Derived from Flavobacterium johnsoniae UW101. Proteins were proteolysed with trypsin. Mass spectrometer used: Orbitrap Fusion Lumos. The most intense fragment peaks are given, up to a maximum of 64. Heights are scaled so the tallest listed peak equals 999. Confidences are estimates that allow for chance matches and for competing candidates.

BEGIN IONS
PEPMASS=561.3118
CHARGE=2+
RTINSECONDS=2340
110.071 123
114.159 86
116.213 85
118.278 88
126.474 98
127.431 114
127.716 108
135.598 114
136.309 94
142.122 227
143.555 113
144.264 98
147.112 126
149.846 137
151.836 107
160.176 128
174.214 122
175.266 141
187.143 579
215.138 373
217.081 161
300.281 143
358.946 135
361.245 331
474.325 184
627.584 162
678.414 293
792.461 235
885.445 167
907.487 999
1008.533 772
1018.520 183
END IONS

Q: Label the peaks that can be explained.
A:
y1: 147.112
y3: 361.245
y4: 474.325
y6: 678.414
y7: 792.461
y8: 907.487
y9: 1008.533
b2: 215.138
a2: 187.143
int TD: 217.081

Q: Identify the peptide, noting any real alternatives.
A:
1. LTDNGFLTLK, probability 0.99

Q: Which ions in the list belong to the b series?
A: b2.

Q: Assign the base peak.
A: Assignment for m/z 907.487: y8, i.e. the last 8 residues (DNGFLTLK), charge 1+.